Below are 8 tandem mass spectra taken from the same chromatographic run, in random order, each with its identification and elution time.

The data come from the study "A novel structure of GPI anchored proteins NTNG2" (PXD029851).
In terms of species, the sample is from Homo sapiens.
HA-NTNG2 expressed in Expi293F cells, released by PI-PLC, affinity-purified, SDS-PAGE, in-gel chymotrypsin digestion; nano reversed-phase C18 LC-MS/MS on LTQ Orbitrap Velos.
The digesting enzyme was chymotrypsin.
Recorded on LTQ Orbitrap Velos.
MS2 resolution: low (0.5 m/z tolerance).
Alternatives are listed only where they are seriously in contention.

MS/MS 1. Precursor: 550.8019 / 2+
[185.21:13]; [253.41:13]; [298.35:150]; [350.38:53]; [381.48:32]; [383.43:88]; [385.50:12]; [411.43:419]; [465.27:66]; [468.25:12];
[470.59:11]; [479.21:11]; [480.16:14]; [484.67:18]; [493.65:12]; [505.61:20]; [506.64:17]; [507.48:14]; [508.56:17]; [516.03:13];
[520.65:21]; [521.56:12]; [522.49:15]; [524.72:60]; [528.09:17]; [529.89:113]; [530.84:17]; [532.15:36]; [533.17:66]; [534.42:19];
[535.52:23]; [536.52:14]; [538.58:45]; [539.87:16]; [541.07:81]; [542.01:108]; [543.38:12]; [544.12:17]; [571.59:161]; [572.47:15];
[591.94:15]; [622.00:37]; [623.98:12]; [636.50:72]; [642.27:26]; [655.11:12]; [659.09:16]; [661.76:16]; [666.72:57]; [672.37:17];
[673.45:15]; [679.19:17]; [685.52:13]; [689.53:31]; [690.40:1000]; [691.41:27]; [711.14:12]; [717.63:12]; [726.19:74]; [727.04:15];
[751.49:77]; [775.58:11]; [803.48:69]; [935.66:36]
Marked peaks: y(3)+ at 350.38, y(4)+ at 465.27, y(6)+ at 690.40, y(7)+ at 803.48, b(3)+ at 298.35, b(4)+ at 411.43, b(6)+ at 636.50, b(7)+ at 751.49, b(9)+ at 935.66, a(4)+ at 383.43, precursor-H2O++ at 542.01, y(6)+ isotope at 691.41
Assignment: AILLPQDPSF (confidence 0.99)
Retention time: 29.6 min

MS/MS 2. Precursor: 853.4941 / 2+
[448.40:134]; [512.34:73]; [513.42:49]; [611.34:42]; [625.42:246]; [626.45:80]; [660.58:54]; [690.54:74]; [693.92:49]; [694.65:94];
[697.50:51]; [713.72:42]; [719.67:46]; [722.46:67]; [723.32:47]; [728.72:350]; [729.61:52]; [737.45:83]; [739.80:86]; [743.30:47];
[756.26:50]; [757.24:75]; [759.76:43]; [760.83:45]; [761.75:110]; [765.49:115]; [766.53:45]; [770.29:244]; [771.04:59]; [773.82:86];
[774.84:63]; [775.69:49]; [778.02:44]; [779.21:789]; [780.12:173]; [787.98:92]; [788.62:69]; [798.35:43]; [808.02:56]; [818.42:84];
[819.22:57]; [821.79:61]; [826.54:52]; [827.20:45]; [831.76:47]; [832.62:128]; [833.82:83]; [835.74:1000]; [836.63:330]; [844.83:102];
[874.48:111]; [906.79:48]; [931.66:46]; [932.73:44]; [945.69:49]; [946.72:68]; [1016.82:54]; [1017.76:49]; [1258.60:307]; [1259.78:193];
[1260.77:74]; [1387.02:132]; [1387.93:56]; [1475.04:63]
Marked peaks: y(4)+ at 448.40, y(6)+ at 660.58, y(8)+ at 832.62, y(9)+ at 945.69, y(10)+ at 1016.82, y(15)++ at 759.76, b(7)+ at 690.54, b(8)+ at 761.75, b(9)+ at 874.48, b(10)+ at 931.66, b(13)+ at 1258.60, b(14)+ at 1387.02, b(15)++ at 737.45, b(16)++ at 787.98, b(15)-H2O++ at 728.72, b(16)-H2O++ at 779.21, precursor-H2O++ at 844.83, b(13)+ isotope at 1259.78, b(14)+ isotope at 1387.93
Assignment: TSFIGAIAIGDLVKSTL (confidence 0.99)
Retention time: 41.5 min

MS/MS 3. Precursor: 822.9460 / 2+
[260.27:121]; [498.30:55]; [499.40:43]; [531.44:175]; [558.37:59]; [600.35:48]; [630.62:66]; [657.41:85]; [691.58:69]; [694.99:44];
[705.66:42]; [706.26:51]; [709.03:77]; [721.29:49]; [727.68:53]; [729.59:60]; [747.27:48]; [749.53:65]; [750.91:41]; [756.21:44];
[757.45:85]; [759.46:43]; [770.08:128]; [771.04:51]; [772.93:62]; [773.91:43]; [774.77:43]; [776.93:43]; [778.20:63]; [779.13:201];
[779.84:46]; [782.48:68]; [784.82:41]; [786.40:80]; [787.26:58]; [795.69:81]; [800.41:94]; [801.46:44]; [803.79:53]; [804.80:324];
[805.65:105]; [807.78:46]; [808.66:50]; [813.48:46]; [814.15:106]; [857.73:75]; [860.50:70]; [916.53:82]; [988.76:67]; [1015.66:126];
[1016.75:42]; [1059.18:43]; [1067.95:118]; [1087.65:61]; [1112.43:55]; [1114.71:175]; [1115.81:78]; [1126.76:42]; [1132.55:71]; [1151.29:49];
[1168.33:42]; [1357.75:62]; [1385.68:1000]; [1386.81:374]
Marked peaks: y(2)+ at 260.27, y(5)+ at 531.44, y(6)+ at 630.62, y(7)+ at 729.59, y(8)+ at 860.50, y(9)+ at 988.76, y(10)+ at 1087.65, b(5)+ at 558.37, b(6)+ at 657.41, b(8)+ at 916.53, b(9)+ at 1015.66, b(10)+ at 1114.71, b(13)+ at 1385.68, a(13)+ at 1357.75, a(7)+ or b(14)++ at 757.45, precursor-H2O++ at 814.15, b(9)+ isotope at 1016.75, b(10)+ isotope at 1115.81, b(13)+ isotope at 1386.81
Assignment: SEVELVQMVVDGVKL (confidence 0.99)
Retention time: 39.2 min

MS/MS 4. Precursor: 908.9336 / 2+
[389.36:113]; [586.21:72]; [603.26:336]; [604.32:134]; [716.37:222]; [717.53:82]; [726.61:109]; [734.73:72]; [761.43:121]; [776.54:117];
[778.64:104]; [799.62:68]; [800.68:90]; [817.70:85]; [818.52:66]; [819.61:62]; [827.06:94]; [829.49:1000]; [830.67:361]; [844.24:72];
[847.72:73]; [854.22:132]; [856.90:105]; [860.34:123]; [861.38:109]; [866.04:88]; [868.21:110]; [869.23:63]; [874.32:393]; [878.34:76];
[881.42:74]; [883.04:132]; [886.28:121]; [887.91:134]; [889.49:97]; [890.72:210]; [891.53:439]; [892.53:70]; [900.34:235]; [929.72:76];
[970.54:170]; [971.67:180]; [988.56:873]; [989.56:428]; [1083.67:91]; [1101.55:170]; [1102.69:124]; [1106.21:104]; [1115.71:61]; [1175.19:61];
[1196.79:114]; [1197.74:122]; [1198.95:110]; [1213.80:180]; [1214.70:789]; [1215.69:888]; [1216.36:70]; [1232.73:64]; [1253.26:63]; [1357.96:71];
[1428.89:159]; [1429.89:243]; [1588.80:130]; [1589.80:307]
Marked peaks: y(3)+ at 389.36, y(5)+ at 603.26, y(6)+ at 716.37, y(7)+ at 829.49, y(11)+ at 1213.80, y(13)+ at 1429.89, b(8)+ at 776.54, b(9)+ at 889.49, b(10)+ at 988.56, b(11)+ at 1101.55, b(12)+ at 1214.70, b(14)+ at 1428.89, b(15)+ at 1588.80, b(6)-H2O+ at 586.21, b(10)-H2O+ at 970.54, b(11)-H2O+ at 1083.67, b(12)-H2O+ at 1196.79, b(12)-NH3+ at 1197.74, precursor-H2O++ at 900.34, y(6)+ isotope at 717.53, y(7)+ isotope at 830.67, b(10)+ isotope at 989.56, b(11)+ isotope at 1102.69
Assignment: SGDQDTGDLVLLDVC[Carbamidomethyl]PL (confidence 0.99)
Retention time: 37.4 min

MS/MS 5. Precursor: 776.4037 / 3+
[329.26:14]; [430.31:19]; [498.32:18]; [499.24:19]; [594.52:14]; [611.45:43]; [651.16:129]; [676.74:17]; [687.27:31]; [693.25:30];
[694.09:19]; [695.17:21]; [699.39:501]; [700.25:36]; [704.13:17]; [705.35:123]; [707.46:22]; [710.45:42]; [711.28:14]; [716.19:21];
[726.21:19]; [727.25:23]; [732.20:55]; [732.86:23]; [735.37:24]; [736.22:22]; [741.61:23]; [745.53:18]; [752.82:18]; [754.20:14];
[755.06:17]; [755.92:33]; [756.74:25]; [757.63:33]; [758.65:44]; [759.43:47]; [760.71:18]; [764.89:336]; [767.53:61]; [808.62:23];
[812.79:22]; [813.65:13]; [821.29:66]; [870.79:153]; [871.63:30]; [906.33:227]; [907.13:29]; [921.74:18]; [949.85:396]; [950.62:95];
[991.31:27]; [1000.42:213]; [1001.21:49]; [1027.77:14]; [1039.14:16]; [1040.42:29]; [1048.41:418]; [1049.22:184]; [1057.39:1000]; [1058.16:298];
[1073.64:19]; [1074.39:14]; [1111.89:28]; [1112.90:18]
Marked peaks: y(11)++ at 651.16, y(12)++ at 707.46, y(15)++ at 870.79, y(16)++ at 906.33, y(17)++ at 949.85, y(18)++ at 1000.42, y(19)++ at 1057.39, y(19)+++ at 705.35, b(7)+ at 687.27
Assignment: DVNTSAVQVLIEHIGNLDRAY (confidence 0.99)
Retention time: 40.2 min

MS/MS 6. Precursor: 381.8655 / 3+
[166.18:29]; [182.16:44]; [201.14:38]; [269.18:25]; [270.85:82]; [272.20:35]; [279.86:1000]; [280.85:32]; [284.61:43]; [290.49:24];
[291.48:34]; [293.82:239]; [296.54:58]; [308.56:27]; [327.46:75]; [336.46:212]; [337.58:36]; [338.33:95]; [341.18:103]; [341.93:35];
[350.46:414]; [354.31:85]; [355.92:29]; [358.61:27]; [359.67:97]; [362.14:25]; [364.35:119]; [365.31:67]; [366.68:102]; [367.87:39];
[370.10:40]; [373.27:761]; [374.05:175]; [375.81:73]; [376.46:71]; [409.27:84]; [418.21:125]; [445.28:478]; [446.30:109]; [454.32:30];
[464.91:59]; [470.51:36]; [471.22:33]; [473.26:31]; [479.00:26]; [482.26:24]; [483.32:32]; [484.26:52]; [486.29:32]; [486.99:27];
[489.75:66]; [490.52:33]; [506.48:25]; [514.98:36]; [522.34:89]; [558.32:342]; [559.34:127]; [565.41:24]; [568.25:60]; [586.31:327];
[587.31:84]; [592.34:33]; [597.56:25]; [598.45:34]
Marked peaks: y(1)+ at 166.18, y(4)+ at 445.28, y(5)+ at 558.32, y(5)++ at 279.86, y(6)++ at 336.46, b(5)+ at 473.26, b(6)+ at 586.31, b(6)++ at 293.82, b(7)++ at 350.46, b(7)-H2O++ at 341.18, y(4)+ isotope at 446.30, y(5)+ isotope at 559.34, b(6)+ isotope at 587.31
Assignment: DGKDGLLAHAF (confidence 0.99)
Retention time: 19.9 min

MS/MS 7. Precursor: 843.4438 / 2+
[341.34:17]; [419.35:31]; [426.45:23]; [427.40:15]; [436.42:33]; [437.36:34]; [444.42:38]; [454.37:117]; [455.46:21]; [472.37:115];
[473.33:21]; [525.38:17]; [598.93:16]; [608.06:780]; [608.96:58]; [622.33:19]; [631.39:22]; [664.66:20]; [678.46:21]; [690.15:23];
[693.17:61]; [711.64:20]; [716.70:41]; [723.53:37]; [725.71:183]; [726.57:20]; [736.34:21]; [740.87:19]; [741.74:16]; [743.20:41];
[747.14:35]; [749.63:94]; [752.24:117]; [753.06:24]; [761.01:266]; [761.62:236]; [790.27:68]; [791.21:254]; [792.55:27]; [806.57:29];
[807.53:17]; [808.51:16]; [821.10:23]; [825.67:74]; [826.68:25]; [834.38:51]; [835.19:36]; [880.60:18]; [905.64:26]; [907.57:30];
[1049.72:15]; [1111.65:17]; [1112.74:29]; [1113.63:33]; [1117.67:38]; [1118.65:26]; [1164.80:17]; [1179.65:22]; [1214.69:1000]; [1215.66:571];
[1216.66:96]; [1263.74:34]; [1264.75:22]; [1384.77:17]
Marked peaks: y(6)+ at 678.46, y(7)+ at 806.57, y(8)+ at 905.64, y(10)+ at 1117.67, y(11)+ at 1214.69, y(11)++ at 608.06, y(12)++ at 664.66, y(13)++ at 693.17, y(14)++ at 749.63, b(5)+ at 472.37, b(9)+ at 880.60, b(11)+ at 1164.80, b(12)+ at 1263.74, b(14)++ at 725.71, b(15)++ at 761.01, b(5)-H2O+ at 454.37, b(15)-H2O++ at 752.24, b(5)-H2O+ isotope at 455.46, b(5)+ isotope at 473.33, y(7)+ isotope at 807.53, y(10)+ isotope at 1118.65, y(11)+ isotope at 1215.66, b(12)+ isotope at 1264.75
Assignment: TSLGLPPDVQRVDAAF (confidence 0.99)
Retention time: 30.4 min

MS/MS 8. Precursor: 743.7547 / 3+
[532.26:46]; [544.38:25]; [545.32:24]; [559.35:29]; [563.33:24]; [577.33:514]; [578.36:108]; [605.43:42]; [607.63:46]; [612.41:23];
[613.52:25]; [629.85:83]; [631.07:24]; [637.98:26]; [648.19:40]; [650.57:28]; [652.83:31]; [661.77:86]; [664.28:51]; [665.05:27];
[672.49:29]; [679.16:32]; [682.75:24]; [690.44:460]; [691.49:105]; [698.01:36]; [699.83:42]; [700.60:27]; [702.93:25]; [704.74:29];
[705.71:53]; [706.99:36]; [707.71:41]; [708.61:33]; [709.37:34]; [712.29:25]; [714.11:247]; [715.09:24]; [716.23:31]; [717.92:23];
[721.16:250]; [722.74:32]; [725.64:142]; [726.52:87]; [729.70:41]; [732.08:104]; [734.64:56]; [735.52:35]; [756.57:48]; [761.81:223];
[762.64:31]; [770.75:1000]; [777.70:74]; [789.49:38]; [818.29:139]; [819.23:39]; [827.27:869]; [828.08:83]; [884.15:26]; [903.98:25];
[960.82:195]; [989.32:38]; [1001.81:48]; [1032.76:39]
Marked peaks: y(6)+ at 577.33, y(7)+ at 690.44, y(8)+ at 789.49, y(12)++ at 629.85, b(14)++ at 721.16, b(15)++ at 770.75, b(16)++ at 827.27, b(19)++ at 960.82, y(6)+ isotope at 578.36, y(7)+ isotope at 691.49
Assignment: INATATGTEILKNLVLPGIGSF (confidence 0.99)
Retention time: 42.2 min